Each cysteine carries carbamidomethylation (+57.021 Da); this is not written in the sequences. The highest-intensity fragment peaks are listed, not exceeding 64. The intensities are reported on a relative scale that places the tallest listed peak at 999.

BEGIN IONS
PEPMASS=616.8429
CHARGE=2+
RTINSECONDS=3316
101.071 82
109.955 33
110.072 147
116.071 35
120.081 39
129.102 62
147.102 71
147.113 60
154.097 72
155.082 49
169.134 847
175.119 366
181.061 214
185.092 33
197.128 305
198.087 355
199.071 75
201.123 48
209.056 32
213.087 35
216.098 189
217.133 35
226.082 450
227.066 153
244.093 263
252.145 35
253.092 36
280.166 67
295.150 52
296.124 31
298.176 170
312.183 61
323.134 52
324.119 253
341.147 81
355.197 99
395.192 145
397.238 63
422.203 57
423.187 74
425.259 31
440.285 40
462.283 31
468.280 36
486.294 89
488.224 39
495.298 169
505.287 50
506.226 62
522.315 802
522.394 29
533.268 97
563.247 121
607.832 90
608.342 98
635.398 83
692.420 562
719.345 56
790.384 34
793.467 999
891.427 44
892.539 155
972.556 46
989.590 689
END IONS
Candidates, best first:
1. QDPVTGLPLHR [confident, 99%]
Mods: none
Molecular formula: C54H89N17O16
Matched intensity: 79%
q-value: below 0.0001
Source protein: EF-hand domain-containing protein (CHLRE_01g034550v5, A0A2K3E6Z0)
Protein positions: 80-90
Organism: Chlamydomonas reinhardtii
Observed mass: 1231.671 Da
Assigned peaks: 793.467 is y7; 169.134 is PV-CO internal; 522.315 is y4; 989.590 is y9; 692.420 is y6; 226.082 is b2-H2O; 175.119 is y1; 197.128 is PV internal; 244.093 is b2; 324.119 is b3-NH3; 216.098 is a2; 298.176 is PVT internal; 495.298 is y9++; 892.539 is y8; 227.066 is b2-NH3; 110.072 is immonium H; 355.197 is PVTG internal; 607.832 is parent-H2O++; 486.294 is y9-H2O++; 635.398 is y5; 101.071 is a1; 341.147 is b3; 423.187 is b4-NH3; 280.166 is PVT-H2O internal; 397.238 is y7++; 422.203 is b4-H2O; 323.134 is b3-H2O; 295.150 is y2-NH3; 505.287 is y4-NH3; 201.123 is VT internal; 972.556 is y9-NH3; 468.280 is PVTGL internal; 213.087 is DP internal; 185.092 is DP-CO internal; 425.259 is y3

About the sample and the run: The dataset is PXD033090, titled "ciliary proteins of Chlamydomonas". The origin of the sample is Chlamydomonas reinhardtii. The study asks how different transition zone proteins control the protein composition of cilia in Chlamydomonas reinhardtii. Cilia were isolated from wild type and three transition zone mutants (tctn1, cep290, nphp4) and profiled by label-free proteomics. Conditions of this sample: strain: 21gr (CC-1690, mt+); genotype: wild type; material: cilia. Protease: trypsin. Instrument used: Q Exactive HF. Fragmentation used: HCD.